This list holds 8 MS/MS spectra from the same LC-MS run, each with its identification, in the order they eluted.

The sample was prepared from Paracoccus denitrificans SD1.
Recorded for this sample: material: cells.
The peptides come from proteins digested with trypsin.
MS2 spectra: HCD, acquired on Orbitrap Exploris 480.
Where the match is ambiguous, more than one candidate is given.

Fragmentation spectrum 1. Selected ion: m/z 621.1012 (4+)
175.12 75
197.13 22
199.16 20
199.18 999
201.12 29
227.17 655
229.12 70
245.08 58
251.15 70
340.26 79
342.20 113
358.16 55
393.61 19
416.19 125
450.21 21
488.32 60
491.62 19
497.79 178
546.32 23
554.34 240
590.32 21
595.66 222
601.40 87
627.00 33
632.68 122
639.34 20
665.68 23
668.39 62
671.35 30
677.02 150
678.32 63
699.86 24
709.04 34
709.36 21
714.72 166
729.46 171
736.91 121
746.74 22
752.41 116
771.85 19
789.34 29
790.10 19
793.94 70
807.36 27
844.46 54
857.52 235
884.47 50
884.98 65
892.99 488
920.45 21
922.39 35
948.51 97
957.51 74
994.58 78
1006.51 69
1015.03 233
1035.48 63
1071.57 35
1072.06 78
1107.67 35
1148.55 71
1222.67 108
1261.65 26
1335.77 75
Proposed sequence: ILLLDEPTNHLDIHQQLSILR
Assignment confidence: 99%
Calculated mass: 2480.3751 Da | Explained intensity: 85% | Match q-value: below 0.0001 | Protein: ABC transporter related protein (Pden_2982, A1B6C1) | Taxon: Paracoccus denitrificans
Assignments:
175.12 75 y1
197.13 22 none
199.16 20 none
199.18 999 a2
201.12 29 internal LS
227.17 655 b2
229.12 70 internal LD
245.08 58 internal DE
251.15 70 internal HL
340.26 79 b3
342.20 113 internal LLD
358.16 55 internal LDE
393.61 19 none
416.19 125 none
450.21 21 internal PTNH
488.32 60 y4
491.62 19 y12+++
497.79 178 y8++
546.32 23 none
554.34 240 y9++
590.32 21 none
595.66 222 y15+++
601.40 87 y5
627.00 33 none
632.68 122 none
639.34 20 none
665.68 23 none
668.39 62 y11++
671.35 30 none
677.02 150 y17+++
678.32 63 internal PTNHLD
699.86 24 none
709.04 34 none
709.36 21 none
714.72 166 y18+++
729.46 171 y6
736.91 121 y12++
746.74 22 none
752.41 116 y19+++
771.85 19 none
789.34 29 none
790.10 19 y20+++
793.94 70 y13++
807.36 27 none
844.46 54 y14++
857.52 235 y7
884.47 50 y15-NH3++
884.98 65 y15-NH3++ isotope
892.99 488 y15++
920.45 21 none
922.39 35 none
948.51 97 y16-H2O++
957.51 74 y16++
994.58 78 y8
1006.51 69 y17-NH3++
1015.03 233 y17++
1035.48 63 none
1071.57 35 y18++
1072.06 78 y18++ isotope
1107.67 35 y9
1148.55 71 none
1222.67 108 none
1261.65 26 none
1335.77 75 y11

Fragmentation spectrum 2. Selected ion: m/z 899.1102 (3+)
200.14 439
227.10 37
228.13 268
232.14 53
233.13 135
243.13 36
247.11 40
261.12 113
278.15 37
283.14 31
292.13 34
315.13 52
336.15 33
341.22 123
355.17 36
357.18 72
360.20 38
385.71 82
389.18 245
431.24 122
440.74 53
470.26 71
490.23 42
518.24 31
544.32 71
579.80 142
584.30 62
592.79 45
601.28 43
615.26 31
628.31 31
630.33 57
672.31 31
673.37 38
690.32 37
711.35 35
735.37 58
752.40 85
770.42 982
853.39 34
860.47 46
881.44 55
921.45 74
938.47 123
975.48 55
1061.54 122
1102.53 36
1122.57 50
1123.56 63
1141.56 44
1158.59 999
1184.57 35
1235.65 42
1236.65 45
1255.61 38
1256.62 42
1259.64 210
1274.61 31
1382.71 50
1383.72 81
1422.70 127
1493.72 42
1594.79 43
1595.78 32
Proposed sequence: NILENPAWYTAYTPYQPEIAQGR
Assignment confidence: 99%
Calculated mass: 2694.3078 Da | Explained intensity: 85% | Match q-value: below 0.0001 | Protein: Glycine dehydrogenase (decarboxylating) (gcvP, A1B4J2) | Taxon: Paracoccus denitrificans
Assignments:
200.14 439 a2
227.10 37 internal PE
228.13 268 b2
232.14 53 y2
233.13 135 internal PY-CO
243.13 36 internal LE
247.11 40 none
261.12 113 internal PY
278.15 37 none
283.14 31 internal NPA
292.13 34 internal YQ
315.13 52 none
336.15 33 internal YTA
341.22 123 b3
355.17 36 internal PAW
357.18 72 internal LEN
360.20 38 y3
385.71 82 y7++
389.18 245 internal PYQ
431.24 122 y4
440.74 53 y8-H2O++
470.26 71 b4
490.23 42 internal TPYQ
518.24 31 internal PAWY
544.32 71 y5
579.80 142 y10++
584.30 62 b5
592.79 45 none
601.28 43 none
615.26 31 none
628.31 31 none
630.33 57 y11++
672.31 31 none
673.37 38 y6
690.32 37 internal PAWYTA
711.35 35 none
735.37 58 b7-NH3
752.40 85 b7
770.42 982 y7
853.39 34 none
860.47 46 none
881.44 55 y8-NH3
921.45 74 b8-NH3
938.47 123 b8
975.48 55 none
1061.54 122 y9
1102.53 36 none
1122.57 50 none
1123.56 63 none
1141.56 44 y10-NH3
1158.59 999 y10
1184.57 35 b10-H2O
1235.65 42 none
1236.65 45 none
1255.61 38 b11-H2O
1256.62 42 b11-H2O isotope
1259.64 210 y11
1274.61 31 none
1382.71 50 none
1383.72 81 none
1422.70 127 y12
1493.72 42 none
1594.79 43 y14
1595.78 32 none

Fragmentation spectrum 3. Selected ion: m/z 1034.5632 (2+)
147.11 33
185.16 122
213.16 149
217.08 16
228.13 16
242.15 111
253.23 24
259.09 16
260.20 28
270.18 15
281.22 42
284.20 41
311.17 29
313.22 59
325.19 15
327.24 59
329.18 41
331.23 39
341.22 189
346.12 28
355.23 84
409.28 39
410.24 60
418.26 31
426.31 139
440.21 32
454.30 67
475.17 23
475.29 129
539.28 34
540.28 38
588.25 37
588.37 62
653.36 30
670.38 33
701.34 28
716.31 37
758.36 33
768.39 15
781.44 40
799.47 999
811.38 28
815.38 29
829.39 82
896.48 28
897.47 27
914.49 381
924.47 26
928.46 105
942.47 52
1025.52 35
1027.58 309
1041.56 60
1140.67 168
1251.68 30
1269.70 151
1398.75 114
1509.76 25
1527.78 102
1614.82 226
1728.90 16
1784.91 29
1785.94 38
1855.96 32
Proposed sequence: VLAGLSEEELLDPNLGSALK
Assignment confidence: 99%
Calculated mass: 2067.1100 Da | Explained intensity: 83% | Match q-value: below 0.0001 | Protein: Polyribonucleotide nucleotidyltransferase (pnp, A1B5P9) | Taxon: Paracoccus denitrificans
Assignments:
147.11 33 y1
185.16 122 a2
213.16 149 b2
217.08 16 internal SE
228.13 16 internal NL
242.15 111 internal LAG
253.23 24 none
259.09 16 internal EE
260.20 28 y2
270.18 15 none
281.22 42 none
284.20 41 b3
311.17 29 none
313.22 59 y3-H2O
325.19 15 internal PNL
327.24 59 none
329.18 41 internal AGLS
331.23 39 y3
341.22 189 b4
346.12 28 internal SEE
355.23 84 internal LAGL
409.28 39 none
410.24 60 none
418.26 31 y4
426.31 139 a5
440.21 32 internal LDPN
454.30 67 b5
475.17 23 none
475.29 129 y5
539.28 34 none
540.28 38 internal PNLGSA
588.25 37 none
588.37 62 y6
653.36 30 none
670.38 33 b7
701.34 28 none
716.31 37 none
758.36 33 none
768.39 15 none
781.44 40 none
799.47 999 y8
811.38 28 none
815.38 29 none
829.39 82 none
896.48 28 y9-H2O
897.47 27 y9-NH3
914.49 381 y9
924.47 26 none
928.46 105 b9
942.47 52 none
1025.52 35 none
1027.58 309 y10
1041.56 60 b10
1140.67 168 y11
1251.68 30 y12-H2O
1269.70 151 y12
1398.75 114 y13
1509.76 25 y14-H2O
1527.78 102 y14
1614.82 226 y15
1728.90 16 none
1784.91 29 y17
1785.94 38 none
1855.96 32 y18

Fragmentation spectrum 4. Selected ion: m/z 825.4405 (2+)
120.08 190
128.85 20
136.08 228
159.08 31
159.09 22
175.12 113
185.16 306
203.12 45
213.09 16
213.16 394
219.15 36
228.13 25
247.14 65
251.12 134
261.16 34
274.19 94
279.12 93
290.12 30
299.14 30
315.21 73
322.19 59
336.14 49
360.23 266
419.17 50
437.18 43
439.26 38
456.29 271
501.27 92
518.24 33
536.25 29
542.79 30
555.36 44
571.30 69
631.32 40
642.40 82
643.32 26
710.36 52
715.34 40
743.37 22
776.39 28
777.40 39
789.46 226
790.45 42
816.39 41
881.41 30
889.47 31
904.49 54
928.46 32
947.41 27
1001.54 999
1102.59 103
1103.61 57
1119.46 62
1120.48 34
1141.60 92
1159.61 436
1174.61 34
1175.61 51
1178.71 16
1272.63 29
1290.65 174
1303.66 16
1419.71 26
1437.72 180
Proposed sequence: VIFMGTPDFSVPALR
Assignment confidence: 99%
Calculated mass: 1648.8647 Da | Explained intensity: 77% | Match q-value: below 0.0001 | Protein: Methionyl-tRNA formyltransferase (fmt, A1AZR0) | Taxon: Paracoccus denitrificans
Assignments:
120.08 190 imm(F)
128.85 20 none
136.08 228 none
159.08 31 internal GT
159.09 22 none
175.12 113 y1
185.16 306 a2
203.12 45 none
213.09 16 internal PD
213.16 394 b2
219.15 36 none
228.13 25 none
247.14 65 none
251.12 134 internal FM-CO
261.16 34 internal IF
274.19 94 none
279.12 93 internal FM
290.12 30 internal MGT
299.14 30 none
315.21 73 none
322.19 59 none
336.14 49 internal FMG
360.23 266 b3
419.17 50 none
437.18 43 internal FMGT
439.26 38 y4-NH3
456.29 271 y4
501.27 92 y9++
518.24 33 none
536.25 29 none
542.79 30 y10-H2O++
555.36 44 y5
571.30 69 y11-H2O++
631.32 40 b6-H2O
642.40 82 y6
643.32 26 none
710.36 52 y13-H2O++
715.34 40 none
743.37 22 none
776.39 28 none
777.40 39 none
789.46 226 y7
790.45 42 none
816.39 41 none
881.41 30 none
889.47 31 none
904.49 54 y8
928.46 32 none
947.41 27 none
1001.54 999 y9
1102.59 103 y10
1103.61 57 none
1119.46 62 none
1120.48 34 none
1141.60 92 y11-H2O
1159.61 436 y11
1174.61 34 none
1175.61 51 none
1178.71 16 none
1272.63 29 y12-H2O
1290.65 174 y12
1303.66 16 none
1419.71 26 y13-H2O
1437.72 180 y13

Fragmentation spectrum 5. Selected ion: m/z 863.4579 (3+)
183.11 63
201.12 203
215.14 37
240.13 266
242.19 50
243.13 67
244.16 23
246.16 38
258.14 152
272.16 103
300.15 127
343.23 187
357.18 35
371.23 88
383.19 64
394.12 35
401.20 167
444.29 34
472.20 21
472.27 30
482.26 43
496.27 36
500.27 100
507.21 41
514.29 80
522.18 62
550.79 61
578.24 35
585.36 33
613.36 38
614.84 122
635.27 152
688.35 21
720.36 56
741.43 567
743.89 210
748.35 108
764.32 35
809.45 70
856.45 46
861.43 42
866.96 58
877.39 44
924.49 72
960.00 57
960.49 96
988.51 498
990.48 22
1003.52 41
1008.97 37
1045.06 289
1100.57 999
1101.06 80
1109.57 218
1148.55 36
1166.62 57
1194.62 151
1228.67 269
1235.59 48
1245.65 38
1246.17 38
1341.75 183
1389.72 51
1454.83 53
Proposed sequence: VTGLELGADDYIIKPFDPAEVVAR
Assignment confidence: 99%
Calculated mass: 2587.3534 Da | Explained intensity: 71% | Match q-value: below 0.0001 | Protein: Two component transcriptional regulator, winged helix family (Pden_0046, A1AY19) | Taxon: Paracoccus denitrificans
Assignments:
183.11 63 b2-H2O
201.12 203 b2
215.14 37 internal LE-CO
240.13 266 b3-H2O
242.19 50 internal IK
243.13 67 internal LE
244.16 23 none
246.16 38 y2
258.14 152 b3
272.16 103 internal TGL
300.15 127 internal GLE
343.23 187 a4
357.18 35 internal LGAD
371.23 88 b4
383.19 64 none
394.12 35 internal DDY
401.20 167 internal TGLE
444.29 34 y4
472.20 21 none
472.27 30 none
482.26 43 b5-H2O
496.27 36 internal PAEVV
500.27 100 b5
507.21 41 internal DDYI
514.29 80 none
522.18 62 none
550.79 61 y10++
578.24 35 none
585.36 33 a6
613.36 38 b6
614.84 122 y11++
635.27 152 none
688.35 21 none
720.36 56 none
741.43 567 none
743.89 210 none
748.35 108 none
764.32 35 none
809.45 70 y14++
856.45 46 none
861.43 42 none
866.96 58 b16++
877.39 44 none
924.49 72 none
960.00 57 y17++
960.49 96 none
988.51 498 y18++
990.48 22 none
1003.52 41 y9
1008.97 37 none
1045.06 289 y19++
1100.57 999 y10
1101.06 80 y20-NH3++
1109.57 218 y20++
1148.55 36 none
1166.62 57 none
1194.62 151 y22++
1228.67 269 y11
1235.59 48 none
1245.65 38 none
1246.17 38 none
1341.75 183 y12
1389.72 51 none
1454.83 53 y13

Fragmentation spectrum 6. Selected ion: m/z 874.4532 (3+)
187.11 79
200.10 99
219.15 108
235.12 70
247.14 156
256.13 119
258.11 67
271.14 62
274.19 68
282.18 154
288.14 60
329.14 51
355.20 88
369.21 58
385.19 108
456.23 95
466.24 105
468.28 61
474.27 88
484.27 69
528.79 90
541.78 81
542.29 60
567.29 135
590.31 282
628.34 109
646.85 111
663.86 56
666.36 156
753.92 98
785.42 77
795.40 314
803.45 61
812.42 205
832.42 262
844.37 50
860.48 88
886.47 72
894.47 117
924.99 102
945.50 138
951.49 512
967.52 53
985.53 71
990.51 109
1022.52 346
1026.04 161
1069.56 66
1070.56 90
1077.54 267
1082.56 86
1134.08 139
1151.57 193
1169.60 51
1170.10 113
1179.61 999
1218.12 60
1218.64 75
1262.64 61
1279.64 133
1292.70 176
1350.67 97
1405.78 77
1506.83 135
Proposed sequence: VSPALCAMENVTLLPHLGTAAEEVR
Assignment confidence: 90%
Protein: D-isomer specific 2-hydroxyacid dehydrogenase, NAD-binding protein (Pden_2196, A1B444) | Taxon: Paracoccus denitrificans
Assignments:
187.11 79 b2
200.10 99 none
219.15 108 none
235.12 70 internal PH
247.14 156 none
256.13 119 internal SPA
258.11 67 none
271.14 62 none
274.19 68 y2
282.18 154 internal PAL
288.14 60 internal ALC
329.14 51 none
355.20 88 b4
369.21 58 internal SPAL
385.19 108 internal PALC
456.23 95 internal PALCA
466.24 105 none
468.28 61 b5
474.27 88 none
484.27 69 none
528.79 90 none
541.78 81 y10++
542.29 60 none
567.29 135 none
590.31 282 y11++
628.34 109 none
646.85 111 y12++
663.86 56 none
666.36 156 none
753.92 98 y14++
785.42 77 none
795.40 314 none
803.45 61 y15++
812.42 205 y23+++
832.42 262 y8
844.37 50 none
860.48 88 y16++
886.47 72 b17-H2O++
894.47 117 none
924.99 102 y17++
945.50 138 y9
951.49 512 none
967.52 53 none
985.53 71 none
990.51 109 y18++
1022.52 346 none
1026.04 161 y19++
1069.56 66 none
1070.56 90 none
1077.54 267 y20++
1082.56 86 y10
1134.08 139 y21++
1151.57 193 none
1169.60 51 y22++
1170.10 113 y22++ isotope
1179.61 999 y11
1218.12 60 y23++
1218.64 75 none
1262.64 61 none
1279.64 133 none
1292.70 176 y12
1350.67 97 none
1405.78 77 y13
1506.83 135 y14

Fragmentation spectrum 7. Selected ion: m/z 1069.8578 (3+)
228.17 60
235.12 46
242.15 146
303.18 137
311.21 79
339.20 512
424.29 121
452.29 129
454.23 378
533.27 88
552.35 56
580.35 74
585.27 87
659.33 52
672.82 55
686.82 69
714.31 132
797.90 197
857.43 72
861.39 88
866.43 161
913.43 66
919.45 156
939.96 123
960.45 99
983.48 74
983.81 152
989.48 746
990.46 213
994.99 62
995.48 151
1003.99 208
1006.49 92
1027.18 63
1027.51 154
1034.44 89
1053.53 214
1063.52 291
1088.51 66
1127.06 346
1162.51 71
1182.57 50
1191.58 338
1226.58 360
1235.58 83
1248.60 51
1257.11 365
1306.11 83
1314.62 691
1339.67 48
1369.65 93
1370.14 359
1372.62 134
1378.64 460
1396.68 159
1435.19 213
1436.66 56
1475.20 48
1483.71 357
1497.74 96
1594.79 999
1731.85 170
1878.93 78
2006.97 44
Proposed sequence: AGLPLQDMEFVQFHPTGIYGSGCLITEGAR
Assignment confidence: 90%
Assignments:
228.17 60 none
235.12 46 internal HP
242.15 146 b3
303.18 137 y3
311.21 79 a4
339.20 512 b4
424.29 121 a5
452.29 129 b5
454.23 378 internal PLQD
533.27 88 y5
552.35 56 a6
580.35 74 b6
585.27 87 internal PLQDM
659.33 52 none
672.82 55 none
686.82 69 none
714.31 132 internal PLQDME
797.90 197 y16++
857.43 72 y17-H2O++
861.39 88 none
866.43 161 y17++
913.43 66 none
919.45 156 none
939.96 123 y18++
960.45 99 none
983.48 74 none
983.81 152 none
989.48 746 y27+++
990.46 213 none
994.99 62 y19-H2O++
995.48 151 y19-NH3++
1003.99 208 y19++
1006.49 92 y10
1027.18 63 y28+++
1027.51 154 y28+++ isotope
1034.44 89 none
1053.53 214 y20++
1063.52 291 y11
1088.51 66 none
1127.06 346 y21++
1162.51 71 none
1182.57 50 y22-H2O++
1191.58 338 y22++
1226.58 360 y12
1235.58 83 none
1248.60 51 none
1257.11 365 y23++
1306.11 83 y24-NH3++
1314.62 691 y24++
1339.67 48 y13
1369.65 93 y25-H2O++
1370.14 359 y25-NH3++
1372.62 134 none
1378.64 460 y25++
1396.68 159 y14
1435.19 213 y26++
1436.66 56 none
1475.20 48 y27-NH3++
1483.71 357 y27++
1497.74 96 y15
1594.79 999 y16
1731.85 170 y17
1878.93 78 y18
2006.97 44 y19

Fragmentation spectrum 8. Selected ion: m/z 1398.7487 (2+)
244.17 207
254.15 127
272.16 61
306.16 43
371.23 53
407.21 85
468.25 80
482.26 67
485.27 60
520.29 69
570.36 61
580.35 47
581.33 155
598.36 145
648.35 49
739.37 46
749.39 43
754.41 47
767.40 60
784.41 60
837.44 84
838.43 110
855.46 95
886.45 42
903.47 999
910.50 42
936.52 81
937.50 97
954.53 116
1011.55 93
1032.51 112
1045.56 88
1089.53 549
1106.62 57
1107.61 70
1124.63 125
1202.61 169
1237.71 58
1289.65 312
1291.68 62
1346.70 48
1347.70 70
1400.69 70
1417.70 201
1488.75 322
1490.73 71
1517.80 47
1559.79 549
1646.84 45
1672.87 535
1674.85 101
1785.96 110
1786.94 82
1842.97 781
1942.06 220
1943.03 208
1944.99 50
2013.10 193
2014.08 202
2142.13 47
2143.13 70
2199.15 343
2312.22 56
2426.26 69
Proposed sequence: GTLVNIGEAVGIIAAQSIGEPGTQLTMR
Assignment confidence: 99%
Calculated mass: 2795.4851 Da | Explained intensity: 86% | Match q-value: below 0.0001 | Protein: DNA-directed RNA polymerase subunit beta' (rpoC, A1B017) | Taxon: Paracoccus denitrificans
Assignments:
244.17 207 a3
254.15 127 b3-H2O
272.16 61 b3
306.16 43 y2
371.23 53 b4
407.21 85 y3
468.25 80 b5-NH3
482.26 67 none
485.27 60 b5
520.29 69 y4
570.36 61 a6
580.35 47 b6-H2O
581.33 155 b6-NH3
598.36 145 b6
648.35 49 y5
739.37 46 none
749.39 43 y6
754.41 47 none
767.40 60 b8-NH3
784.41 60 b8
837.44 84 b9-H2O
838.43 110 b9-NH3
855.46 95 b9
886.45 42 y8-NH3
903.47 999 y8
910.50 42 none
936.52 81 b10-H2O
937.50 97 b10-NH3
954.53 116 b10
1011.55 93 b11
1032.51 112 y9
1045.56 88 none
1089.53 549 y10
1106.62 57 b12-H2O
1107.61 70 b12-NH3
1124.63 125 b12
1202.61 169 y11
1237.71 58 b13
1289.65 312 y12
1291.68 62 none
1346.70 48 none
1347.70 70 none
1400.69 70 y13-NH3
1417.70 201 y13
1488.75 322 y14
1490.73 71 none
1517.80 47 none
1559.79 549 y15
1646.84 45 none
1672.87 535 y16
1674.85 101 none
1785.96 110 y17
1786.94 82 none
1842.97 781 y18
1942.06 220 y19
1943.03 208 none
1944.99 50 none
2013.10 193 y20
2014.08 202 none
2142.13 47 y21
2143.13 70 y21 isotope
2199.15 343 y22
2312.22 56 y23
2426.26 69 y24